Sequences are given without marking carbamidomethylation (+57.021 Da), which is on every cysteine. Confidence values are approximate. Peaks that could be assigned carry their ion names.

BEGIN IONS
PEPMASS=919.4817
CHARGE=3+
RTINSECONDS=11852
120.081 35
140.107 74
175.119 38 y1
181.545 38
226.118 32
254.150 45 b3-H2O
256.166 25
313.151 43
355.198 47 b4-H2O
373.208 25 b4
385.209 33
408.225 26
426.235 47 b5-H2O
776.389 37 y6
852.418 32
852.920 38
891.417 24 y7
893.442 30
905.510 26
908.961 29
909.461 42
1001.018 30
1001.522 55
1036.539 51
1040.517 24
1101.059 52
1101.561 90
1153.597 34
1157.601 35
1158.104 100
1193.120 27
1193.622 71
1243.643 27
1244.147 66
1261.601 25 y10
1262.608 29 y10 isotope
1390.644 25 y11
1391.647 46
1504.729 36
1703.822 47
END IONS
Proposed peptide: ASITALEAK(+56.03)IAQLEEQLDNETKER, probability 35%
Observed mass: 2755.423 Da

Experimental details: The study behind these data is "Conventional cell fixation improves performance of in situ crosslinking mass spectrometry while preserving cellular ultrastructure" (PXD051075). Organisms in this study: Escherichia coli and Homo sapiens. Sample conditions: strain: A549; material: cells; treatment: 4% formaldehyde fixation; dose: 1 mM labeling reagent; time: 30 min labeling; medium: Ham's F-12K with 10% FBS. Enzymatic digestion was performed using trypsin. Acquisition: HCD on Orbitrap Eclipse.